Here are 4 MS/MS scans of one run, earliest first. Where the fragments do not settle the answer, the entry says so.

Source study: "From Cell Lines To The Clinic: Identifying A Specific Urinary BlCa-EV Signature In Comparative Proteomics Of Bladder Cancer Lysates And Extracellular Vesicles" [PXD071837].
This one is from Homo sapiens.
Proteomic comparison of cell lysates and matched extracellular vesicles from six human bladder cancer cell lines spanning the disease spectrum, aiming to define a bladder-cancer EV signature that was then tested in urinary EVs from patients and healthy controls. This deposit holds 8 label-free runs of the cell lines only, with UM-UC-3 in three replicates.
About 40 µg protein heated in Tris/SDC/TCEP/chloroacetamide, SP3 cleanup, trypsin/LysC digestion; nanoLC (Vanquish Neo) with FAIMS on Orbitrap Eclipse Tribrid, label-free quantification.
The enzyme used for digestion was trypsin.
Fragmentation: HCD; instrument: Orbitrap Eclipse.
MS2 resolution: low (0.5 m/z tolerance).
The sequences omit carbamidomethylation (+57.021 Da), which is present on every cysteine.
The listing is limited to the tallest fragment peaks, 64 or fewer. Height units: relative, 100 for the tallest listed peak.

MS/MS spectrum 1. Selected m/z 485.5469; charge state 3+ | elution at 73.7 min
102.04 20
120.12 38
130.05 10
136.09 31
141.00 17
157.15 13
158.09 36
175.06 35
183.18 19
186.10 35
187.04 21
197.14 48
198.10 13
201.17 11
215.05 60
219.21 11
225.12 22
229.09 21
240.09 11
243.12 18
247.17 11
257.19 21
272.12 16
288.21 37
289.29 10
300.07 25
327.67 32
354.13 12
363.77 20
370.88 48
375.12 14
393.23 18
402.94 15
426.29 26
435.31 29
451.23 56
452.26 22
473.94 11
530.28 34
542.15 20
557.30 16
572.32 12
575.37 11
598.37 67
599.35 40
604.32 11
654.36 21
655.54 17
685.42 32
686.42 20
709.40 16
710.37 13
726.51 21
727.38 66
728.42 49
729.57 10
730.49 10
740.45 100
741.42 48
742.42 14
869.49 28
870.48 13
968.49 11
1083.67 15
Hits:
1) GSGGGGGGGGQGSTNYGK, 0.90
PTMs: none
Explained intensity: 10%
Protein's organism: Homo sapiens
Peak identities: 130.05 y1-NH3 or b4++; 136.09 immonium Y; 186.10 y2-H2O; 363.77 y7++; 542.15 y12++; 709.40 y7-NH3; 726.51 y7; 968.49 y10

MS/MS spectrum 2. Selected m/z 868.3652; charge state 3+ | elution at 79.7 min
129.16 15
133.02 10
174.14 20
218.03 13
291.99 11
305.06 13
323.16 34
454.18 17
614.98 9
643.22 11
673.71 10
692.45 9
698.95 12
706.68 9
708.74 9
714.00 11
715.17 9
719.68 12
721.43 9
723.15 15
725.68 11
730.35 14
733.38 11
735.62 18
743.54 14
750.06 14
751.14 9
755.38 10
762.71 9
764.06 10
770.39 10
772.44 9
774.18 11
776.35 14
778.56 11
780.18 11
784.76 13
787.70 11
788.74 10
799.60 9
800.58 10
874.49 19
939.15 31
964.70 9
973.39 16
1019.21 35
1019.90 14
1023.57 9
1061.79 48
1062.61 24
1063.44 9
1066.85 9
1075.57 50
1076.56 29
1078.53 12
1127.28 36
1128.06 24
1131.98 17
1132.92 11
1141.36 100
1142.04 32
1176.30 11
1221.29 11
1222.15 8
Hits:
1) ERNTAAMVCSLENRDECLMCGS, 0.90
PTMs: only the fixed ones
Explained intensity: 34%
Protein's organism: Homo sapiens
Peak identities: 305.06 y3-H2O; 323.16 y3; 454.18 y4; 643.22 b6; 874.49 b15++; 939.15 b16++; 1019.21 b17++; 1075.57 b18++; 1127.28 y9; 1141.36 b19++; 1221.29 b20++

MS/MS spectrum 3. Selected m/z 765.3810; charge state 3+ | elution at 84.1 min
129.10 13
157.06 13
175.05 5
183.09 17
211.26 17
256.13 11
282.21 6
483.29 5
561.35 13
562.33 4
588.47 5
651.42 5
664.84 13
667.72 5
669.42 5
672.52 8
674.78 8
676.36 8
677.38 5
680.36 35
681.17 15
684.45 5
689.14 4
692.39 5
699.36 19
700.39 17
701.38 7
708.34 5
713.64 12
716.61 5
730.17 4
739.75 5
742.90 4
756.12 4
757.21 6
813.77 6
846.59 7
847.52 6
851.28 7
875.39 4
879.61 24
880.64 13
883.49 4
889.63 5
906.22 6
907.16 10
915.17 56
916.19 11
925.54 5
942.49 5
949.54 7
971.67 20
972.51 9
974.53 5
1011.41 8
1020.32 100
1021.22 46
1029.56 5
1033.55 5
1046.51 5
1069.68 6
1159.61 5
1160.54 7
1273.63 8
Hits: no confident match

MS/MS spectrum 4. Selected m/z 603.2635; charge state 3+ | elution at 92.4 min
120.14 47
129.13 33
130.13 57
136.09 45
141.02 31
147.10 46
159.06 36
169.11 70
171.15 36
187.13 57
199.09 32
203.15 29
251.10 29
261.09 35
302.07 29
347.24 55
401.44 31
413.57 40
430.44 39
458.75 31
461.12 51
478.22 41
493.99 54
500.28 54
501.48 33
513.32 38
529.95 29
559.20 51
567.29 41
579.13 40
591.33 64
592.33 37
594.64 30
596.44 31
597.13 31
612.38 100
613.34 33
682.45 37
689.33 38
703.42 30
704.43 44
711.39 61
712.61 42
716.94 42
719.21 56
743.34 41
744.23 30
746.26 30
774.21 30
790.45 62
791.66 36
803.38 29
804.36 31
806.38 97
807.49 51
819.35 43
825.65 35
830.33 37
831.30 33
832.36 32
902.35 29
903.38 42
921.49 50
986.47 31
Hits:
1) MANGGGGGGGSSGGGGGGGGSSLR, 0.60
Peak identities: 203.15 b2; 594.64 y16-H2O++; 689.33 y19++; 746.26 y21++; 803.38 b11 or y22++; 804.36 y10